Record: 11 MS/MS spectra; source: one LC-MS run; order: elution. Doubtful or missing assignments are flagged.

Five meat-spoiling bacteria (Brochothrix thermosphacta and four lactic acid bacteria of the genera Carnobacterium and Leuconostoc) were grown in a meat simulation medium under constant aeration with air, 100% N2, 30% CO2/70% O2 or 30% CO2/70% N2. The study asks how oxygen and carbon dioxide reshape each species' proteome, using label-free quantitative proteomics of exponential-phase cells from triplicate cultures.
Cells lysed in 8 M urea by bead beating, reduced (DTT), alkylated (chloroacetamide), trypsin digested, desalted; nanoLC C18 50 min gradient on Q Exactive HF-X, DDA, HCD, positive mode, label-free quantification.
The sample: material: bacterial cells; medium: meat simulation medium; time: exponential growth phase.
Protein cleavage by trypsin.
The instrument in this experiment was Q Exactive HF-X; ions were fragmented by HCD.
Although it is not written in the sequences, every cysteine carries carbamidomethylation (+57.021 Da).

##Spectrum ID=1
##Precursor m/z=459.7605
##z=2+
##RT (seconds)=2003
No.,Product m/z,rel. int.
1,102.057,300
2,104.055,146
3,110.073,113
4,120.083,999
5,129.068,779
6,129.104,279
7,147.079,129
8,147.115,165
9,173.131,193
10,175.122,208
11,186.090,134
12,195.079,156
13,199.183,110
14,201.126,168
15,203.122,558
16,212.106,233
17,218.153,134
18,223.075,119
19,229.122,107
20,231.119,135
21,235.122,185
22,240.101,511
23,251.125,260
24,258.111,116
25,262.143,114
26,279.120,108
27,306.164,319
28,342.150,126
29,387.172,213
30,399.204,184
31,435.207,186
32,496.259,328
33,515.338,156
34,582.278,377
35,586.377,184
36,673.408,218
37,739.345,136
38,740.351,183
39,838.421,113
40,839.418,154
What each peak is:
m/z 175.12: y1+
m/z 515.34: y4+
m/z 586.38: y5+
m/z 673.41: y6+
Hits:
1. GSTSAINIR (very likely)

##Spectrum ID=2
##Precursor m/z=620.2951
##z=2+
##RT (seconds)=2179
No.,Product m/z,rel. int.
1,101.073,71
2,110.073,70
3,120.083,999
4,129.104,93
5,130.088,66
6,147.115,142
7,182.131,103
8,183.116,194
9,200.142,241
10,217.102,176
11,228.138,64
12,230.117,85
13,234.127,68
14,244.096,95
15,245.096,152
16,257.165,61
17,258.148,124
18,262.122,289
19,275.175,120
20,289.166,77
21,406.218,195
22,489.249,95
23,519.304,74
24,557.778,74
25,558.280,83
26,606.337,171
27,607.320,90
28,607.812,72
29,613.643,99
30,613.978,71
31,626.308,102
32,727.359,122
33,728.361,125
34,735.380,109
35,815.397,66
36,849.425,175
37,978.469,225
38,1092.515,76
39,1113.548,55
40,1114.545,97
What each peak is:
m/z 147.12: y1+
m/z 275.18: y2+
m/z 406.22: y3+
m/z 519.30: y4+
m/z 606.34: y5+
m/z 735.38: y6+
m/z 849.43: y7+
m/z 978.47: y8+
m/z 1092.52: y9+
m/z 262.12: b2+
m/z 129.10: y1-H2O+
m/z 130.09: y1-NH3+
m/z 257.17: y2-H2O+
m/z 258.15: y2-NH3+
m/z 245.10: b2-NH3+
m/z 234.13: a2+
m/z 244.10: internal NE
m/z 101.07: imm. Q
m/z 120.08: imm. F
Hits:
1. FNENESLMQK (near certain)
Likely co-fragmented peptide: QVADTQVGDTITHAENR, 3+, precursor 618.98. Ions: b2+ 228.14, y2+ 289.17, y4+ 489.25, y5+ 626.31, y6+ 727.36, y10+ 1113.55

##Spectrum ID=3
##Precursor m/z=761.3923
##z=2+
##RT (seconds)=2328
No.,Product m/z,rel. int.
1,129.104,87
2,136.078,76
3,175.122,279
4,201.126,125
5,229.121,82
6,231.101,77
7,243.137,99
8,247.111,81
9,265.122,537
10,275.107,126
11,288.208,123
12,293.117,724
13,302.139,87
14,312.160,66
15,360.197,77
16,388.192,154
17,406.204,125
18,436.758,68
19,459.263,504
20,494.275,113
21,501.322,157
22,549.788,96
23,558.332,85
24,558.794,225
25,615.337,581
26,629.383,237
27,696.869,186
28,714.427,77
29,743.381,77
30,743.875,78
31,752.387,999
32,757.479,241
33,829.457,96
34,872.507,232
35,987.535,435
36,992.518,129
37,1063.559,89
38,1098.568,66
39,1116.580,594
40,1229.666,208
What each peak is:
m/z 459.26: y4+
m/z 558.33: y5+
m/z 714.43: y7+
m/z 829.46: y8+
m/z 992.52: y9+
m/z 1063.56: y10+
m/z 696.87: y13++
m/z 229.12: b2+
m/z 129.10: y1-H2O+
m/z 312.16: b3-H2O+
m/z 201.13: a2+
m/z 752.39: precursor-H2O++
m/z 136.08: imm. Y
Hits:
1. EVTEAYDGVVPQSK (very likely)

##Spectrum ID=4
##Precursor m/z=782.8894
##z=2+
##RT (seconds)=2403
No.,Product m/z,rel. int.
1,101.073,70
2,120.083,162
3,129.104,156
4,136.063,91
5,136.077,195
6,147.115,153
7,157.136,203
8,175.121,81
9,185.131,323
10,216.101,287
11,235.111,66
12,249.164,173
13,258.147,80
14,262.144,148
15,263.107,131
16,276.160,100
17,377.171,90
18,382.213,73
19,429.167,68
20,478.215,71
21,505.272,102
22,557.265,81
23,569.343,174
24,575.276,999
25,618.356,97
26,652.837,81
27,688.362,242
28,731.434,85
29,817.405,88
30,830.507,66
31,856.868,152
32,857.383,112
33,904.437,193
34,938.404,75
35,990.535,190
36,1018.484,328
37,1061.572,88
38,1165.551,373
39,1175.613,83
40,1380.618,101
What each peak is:
m/z 147.12: y1+
m/z 276.16: y2+
m/z 575.28: y5+
m/z 688.36: y6+
m/z 817.41: y7+
m/z 904.44: y8+
m/z 1018.48: y9+
m/z 1165.55: y10+
m/z 185.13: b2+
m/z 129.10: y1-H2O+
m/z 258.15: y2-H2O+
m/z 557.27: y5-H2O+
m/z 382.21: b4-H2O+
m/z 157.14: a2+
m/z 216.10: internal SQ
m/z 429.17: internal PSDE
m/z 101.07: imm. Q
m/z 120.08: imm. F
Hits:
1. IASQFNSELPSDEK (near certain)
Likely co-fragmented peptide: FDENACVIIKDDK, 2+, precursor 783.89. Ions: y2+ 262.14, b2+ 263.11, y3+ 377.17, y4+ 505.27, y5+ 618.36, y7+ 830.51

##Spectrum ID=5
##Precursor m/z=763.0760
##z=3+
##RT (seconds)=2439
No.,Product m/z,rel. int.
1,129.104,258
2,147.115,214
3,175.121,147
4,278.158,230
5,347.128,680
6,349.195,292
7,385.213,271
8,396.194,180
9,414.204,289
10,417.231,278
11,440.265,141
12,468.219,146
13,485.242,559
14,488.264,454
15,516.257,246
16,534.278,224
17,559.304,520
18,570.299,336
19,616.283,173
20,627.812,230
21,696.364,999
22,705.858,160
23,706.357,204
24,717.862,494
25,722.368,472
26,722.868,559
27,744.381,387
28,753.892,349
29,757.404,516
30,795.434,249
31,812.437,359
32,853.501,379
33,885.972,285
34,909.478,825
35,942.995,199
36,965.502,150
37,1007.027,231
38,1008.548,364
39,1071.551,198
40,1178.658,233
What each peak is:
m/z 147.12: y1+
m/z 717.86: y12++
m/z 853.50: b8+
m/z 812.44: b15++
m/z 885.97: b16++
m/z 943.00: b17++
m/z 1007.03: b18++
m/z 129.10: y1-H2O+
m/z 757.40: precursor-NH3+++
Hits:
1. RGQVVVVDGERDEALFNQQK (very likely)
Likely co-fragmented peptide: LGVDMVNVHAAGGQR, 2+, precursor 762.40. Ions: y1+ 175.12, b4+ 385.21, y5+ 488.26, b5+ 516.26, y6+ 559.30, y7+ 696.36, y8+ 795.43, y9+ 909.48, b9+ 965.50, y10+ 1008.55

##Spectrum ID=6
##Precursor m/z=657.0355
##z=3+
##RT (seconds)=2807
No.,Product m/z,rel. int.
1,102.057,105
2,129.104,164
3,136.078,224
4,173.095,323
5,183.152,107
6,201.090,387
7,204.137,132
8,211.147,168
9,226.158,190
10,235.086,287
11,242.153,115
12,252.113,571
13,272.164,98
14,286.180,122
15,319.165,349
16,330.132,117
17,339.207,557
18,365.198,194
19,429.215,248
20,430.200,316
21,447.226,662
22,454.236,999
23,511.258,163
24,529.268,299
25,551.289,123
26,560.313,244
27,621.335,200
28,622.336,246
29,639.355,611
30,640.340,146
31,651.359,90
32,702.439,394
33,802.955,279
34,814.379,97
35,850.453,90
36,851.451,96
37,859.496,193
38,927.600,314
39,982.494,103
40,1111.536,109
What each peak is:
m/z 702.44: y6+
m/z 802.96: y14++
m/z 859.50: y15++
m/z 252.11: b2+
m/z 365.20: b3+
m/z 235.09: b2-NH3+
m/z 651.36: precursor-NH3+++
m/z 272.16: internal IAS
m/z 102.06: imm. E
m/z 136.08: imm. Y
Hits:
1. NHIASIENYPKPGIIFR (toss-up)

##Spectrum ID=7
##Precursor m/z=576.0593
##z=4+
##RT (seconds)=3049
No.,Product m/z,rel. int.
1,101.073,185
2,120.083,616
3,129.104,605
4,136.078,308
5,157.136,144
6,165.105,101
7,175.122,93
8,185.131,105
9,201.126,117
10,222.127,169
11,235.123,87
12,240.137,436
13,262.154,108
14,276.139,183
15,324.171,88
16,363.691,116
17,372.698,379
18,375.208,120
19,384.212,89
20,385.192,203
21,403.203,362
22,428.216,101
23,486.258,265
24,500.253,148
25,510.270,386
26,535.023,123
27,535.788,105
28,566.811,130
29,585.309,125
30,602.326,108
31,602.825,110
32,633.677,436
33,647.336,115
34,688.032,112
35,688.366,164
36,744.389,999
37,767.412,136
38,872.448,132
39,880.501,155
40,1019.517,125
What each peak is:
m/z 175.12: y1+
m/z 262.15: y2+
m/z 510.27: y4+
m/z 647.34: y5+
m/z 324.17: y5++
m/z 744.39: y6+
m/z 372.70: y6++
m/z 872.45: y7+
m/z 1019.52: y8+
m/z 566.81: y9++
m/z 602.33: y10++
m/z 633.68: y16+++
m/z 688.03: y17+++
m/z 240.14: b2+
m/z 403.20: b3+
m/z 500.25: b4+
m/z 585.31: b10++
m/z 363.69: y6-H2O++
m/z 428.22: y7-NH3++
m/z 222.13: b2-H2O+
m/z 385.19: b3-H2O+
m/z 375.21: a3+
m/z 157.14: internal AI-CO
m/z 185.13: internal AI
m/z 235.12: internal PH
m/z 276.14: internal FQ
m/z 101.07: imm. Q
m/z 120.08: imm. F
m/z 136.08: imm. Y
m/z 602.83: y10++ M+1
m/z 688.37: y17+++ M+1
Hits:
1. (-17.03)-QKYPDREVVAIFQPHTFSR (near certain)

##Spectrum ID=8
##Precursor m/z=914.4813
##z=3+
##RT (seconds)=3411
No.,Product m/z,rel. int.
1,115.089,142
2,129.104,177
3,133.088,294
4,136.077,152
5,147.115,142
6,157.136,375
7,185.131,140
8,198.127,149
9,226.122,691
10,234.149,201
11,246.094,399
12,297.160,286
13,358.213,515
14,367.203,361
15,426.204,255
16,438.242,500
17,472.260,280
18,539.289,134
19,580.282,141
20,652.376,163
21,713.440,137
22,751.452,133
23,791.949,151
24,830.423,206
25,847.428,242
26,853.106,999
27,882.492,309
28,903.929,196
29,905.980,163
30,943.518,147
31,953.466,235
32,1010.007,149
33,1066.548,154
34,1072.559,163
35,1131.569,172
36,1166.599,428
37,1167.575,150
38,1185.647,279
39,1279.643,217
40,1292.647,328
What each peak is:
m/z 147.12: y1+
m/z 358.21: y3+
m/z 472.26: y4+
m/z 903.93: y15++
m/z 953.47: y16++
m/z 1010.01: y17++
m/z 1066.55: y18++
m/z 1166.60: y20++
m/z 853.11: y22+++
m/z 185.13: b2+
m/z 129.10: y1-H2O+
m/z 157.14: a2+
m/z 297.16: internal PQA
m/z 426.20: internal PQAE
m/z 539.29: internal PQAEL
m/z 652.38: internal PQAELL
m/z 136.08: imm. Y
Hits:
1. ALPQAELLVFENETHDSYVINPNK (very likely)

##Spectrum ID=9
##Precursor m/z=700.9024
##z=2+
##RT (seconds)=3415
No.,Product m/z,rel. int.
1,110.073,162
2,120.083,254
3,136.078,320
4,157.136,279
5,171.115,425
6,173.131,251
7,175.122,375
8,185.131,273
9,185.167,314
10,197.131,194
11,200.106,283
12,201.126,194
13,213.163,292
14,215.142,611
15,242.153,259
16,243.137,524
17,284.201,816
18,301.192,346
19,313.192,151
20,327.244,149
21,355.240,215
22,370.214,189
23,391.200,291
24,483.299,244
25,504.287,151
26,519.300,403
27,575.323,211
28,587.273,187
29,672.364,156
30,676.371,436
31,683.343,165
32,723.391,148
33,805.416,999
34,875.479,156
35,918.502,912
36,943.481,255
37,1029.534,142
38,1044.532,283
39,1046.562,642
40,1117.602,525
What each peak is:
m/z 175.12: y1+
m/z 391.20: y3+
m/z 504.29: y4+
m/z 575.32: y5+
m/z 676.37: y6+
m/z 805.42: y7+
m/z 918.50: y8+
m/z 1046.56: y9+
m/z 1117.60: y10+
m/z 171.12: b2+
m/z 284.20: b3+
m/z 355.24: b4+
m/z 483.30: b5+
m/z 1029.53: y9-NH3+
m/z 327.24: a4+
m/z 157.14: internal LA-CO
m/z 173.13: internal IS-CO
m/z 185.13: internal LA
m/z 200.11: internal AQ
m/z 201.13: internal IS
m/z 215.14: internal IE-CO
m/z 242.15: internal QI
m/z 243.14: internal IE
m/z 313.19: internal LAQ
m/z 370.21: internal GLAQ
Hits:
1. IGLAQIETAISER (near certain)

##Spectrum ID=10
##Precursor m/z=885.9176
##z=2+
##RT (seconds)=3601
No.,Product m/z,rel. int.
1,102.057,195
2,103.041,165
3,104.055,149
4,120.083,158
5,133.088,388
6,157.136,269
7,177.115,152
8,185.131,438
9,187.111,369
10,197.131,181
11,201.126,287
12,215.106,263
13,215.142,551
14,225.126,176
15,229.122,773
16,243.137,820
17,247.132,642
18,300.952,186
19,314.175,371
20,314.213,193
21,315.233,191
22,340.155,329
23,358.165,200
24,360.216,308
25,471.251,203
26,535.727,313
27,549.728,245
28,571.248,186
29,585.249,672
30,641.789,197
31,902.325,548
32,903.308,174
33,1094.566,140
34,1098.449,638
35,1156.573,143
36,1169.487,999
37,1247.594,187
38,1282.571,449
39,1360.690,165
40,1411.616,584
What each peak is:
m/z 247.13: y2+
m/z 360.22: y3+
m/z 215.11: b2+
m/z 902.33: b8+
m/z 1098.45: b10+
m/z 549.73: b10++
m/z 1169.49: b11+
m/z 585.25: b11++
m/z 1282.57: b12+
m/z 641.79: b12++
m/z 1411.62: b13+
m/z 229.12: y2-H2O+
m/z 471.25: y4-H2O+
m/z 187.11: a2+
m/z 157.14: internal AL-CO
m/z 185.13: internal AL
m/z 197.13: internal PV
m/z 215.14: internal LE-CO
m/z 225.13: internal LE-H2O
m/z 243.14: internal LE
m/z 314.18: internal ALE
m/z 340.16: internal EID-H2O
m/z 358.17: internal EID
m/z 102.06: imm. E
m/z 104.06: imm. M
Hits:
1. DVMGSDHCPVALEIDL (very likely)

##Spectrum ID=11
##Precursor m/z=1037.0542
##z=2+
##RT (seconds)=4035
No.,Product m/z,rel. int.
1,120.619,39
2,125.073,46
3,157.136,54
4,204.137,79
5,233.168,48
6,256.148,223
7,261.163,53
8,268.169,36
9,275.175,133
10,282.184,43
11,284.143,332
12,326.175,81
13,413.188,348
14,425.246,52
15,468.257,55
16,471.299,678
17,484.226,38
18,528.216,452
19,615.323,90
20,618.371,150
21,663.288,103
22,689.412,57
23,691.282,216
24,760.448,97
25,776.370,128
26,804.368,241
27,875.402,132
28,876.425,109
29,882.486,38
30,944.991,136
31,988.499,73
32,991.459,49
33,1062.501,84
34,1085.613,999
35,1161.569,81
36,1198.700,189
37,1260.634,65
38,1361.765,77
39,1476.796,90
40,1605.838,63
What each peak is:
m/z 204.14: y2+
m/z 275.18: y3+
m/z 471.30: y5+
m/z 618.37: y6+
m/z 689.41: y7+
m/z 760.45: y8+
m/z 1085.61: y11+
m/z 1198.70: y12+
m/z 1361.77: y13+
m/z 1476.80: y14+
m/z 1605.84: y15+
m/z 944.99: y17++
m/z 282.18: b3+
m/z 875.40: b7+
m/z 988.50: b8+
m/z 157.14: a2+
m/z 256.15: internal PW-CO
m/z 268.17: internal PVA
m/z 284.14: internal PW
m/z 326.18: internal PLD
m/z 413.19: internal PWE
m/z 528.22: internal PWED
m/z 691.28: internal PWEDY
m/z 804.37: internal PWEDYL
Hits:
1. ALPWEDYLPLDAAFPVAGK (near certain)
Likely co-fragmented peptide: FLEPIDVVVADGFGEDVPR, 2+, precursor 1037.55. Ions: b2+ 261.16, y5+ 615.32, y9+ 991.46, y10+ 1062.50, y11+ 1161.57, y12+ 1260.63